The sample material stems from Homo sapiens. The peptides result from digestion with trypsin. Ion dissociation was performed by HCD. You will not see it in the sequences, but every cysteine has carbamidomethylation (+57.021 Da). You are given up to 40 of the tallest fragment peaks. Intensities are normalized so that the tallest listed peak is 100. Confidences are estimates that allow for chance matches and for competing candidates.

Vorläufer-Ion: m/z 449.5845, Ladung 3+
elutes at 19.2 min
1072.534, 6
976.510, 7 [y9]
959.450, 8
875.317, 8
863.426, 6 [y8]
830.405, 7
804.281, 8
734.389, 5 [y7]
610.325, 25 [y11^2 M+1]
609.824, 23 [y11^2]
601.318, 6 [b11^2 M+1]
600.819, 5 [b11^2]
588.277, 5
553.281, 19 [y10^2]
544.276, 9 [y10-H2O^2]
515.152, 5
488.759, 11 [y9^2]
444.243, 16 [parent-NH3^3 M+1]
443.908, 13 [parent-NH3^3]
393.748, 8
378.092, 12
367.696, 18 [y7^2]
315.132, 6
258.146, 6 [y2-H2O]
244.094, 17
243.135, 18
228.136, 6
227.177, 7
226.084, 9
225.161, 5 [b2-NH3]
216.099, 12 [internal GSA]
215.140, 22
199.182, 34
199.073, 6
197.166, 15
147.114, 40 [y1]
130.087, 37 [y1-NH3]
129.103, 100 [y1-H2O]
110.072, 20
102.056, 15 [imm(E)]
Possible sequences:
#1 KLELESRGSAEK (99%)
Modifications: none; Theoretical neutral mass: 1345.7201 Da; Mass error: +8.5 ppm; Backbone bonds with an ion: 6 of 11; From protein: Paralemmin-3 (PALM3, A6NDB9); Position in protein: 431-442